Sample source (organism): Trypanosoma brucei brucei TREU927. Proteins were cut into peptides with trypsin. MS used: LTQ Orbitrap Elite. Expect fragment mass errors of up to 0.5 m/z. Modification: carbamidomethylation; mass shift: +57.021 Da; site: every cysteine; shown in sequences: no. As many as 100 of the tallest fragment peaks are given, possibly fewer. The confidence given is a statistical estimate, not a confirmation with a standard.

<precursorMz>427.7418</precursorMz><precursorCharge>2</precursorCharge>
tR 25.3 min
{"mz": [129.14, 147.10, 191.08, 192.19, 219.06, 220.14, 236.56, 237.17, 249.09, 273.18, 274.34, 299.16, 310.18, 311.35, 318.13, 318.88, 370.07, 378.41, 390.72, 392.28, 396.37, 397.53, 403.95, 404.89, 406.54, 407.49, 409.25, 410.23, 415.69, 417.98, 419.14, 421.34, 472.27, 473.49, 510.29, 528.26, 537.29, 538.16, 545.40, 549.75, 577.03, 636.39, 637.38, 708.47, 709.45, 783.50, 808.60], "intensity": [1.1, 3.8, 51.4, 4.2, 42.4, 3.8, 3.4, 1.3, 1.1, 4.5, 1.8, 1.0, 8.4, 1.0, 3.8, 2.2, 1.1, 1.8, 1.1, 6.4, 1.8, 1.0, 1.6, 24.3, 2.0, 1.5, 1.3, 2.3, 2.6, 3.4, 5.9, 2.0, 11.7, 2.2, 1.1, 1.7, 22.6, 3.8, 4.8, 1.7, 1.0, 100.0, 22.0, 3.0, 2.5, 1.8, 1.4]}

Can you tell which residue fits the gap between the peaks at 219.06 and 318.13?
Subtraction gives 99.07, which matches the residue mass of valine (V) (99.07).

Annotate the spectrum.
y1 +K: 147.10
y2 +Y: 310.18
y4 +NL: 537.29
y5 +V: 636.39
y5++: 318.88
y6++ +F: 392.28
b2 +AF: 219.06
b3 +V: 318.13
b5 +NL: 545.40
b6 +Y: 708.47
a2: 191.08
y4 13C: 538.16
y5 13C: 637.38

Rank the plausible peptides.
AFVNLYK, 99%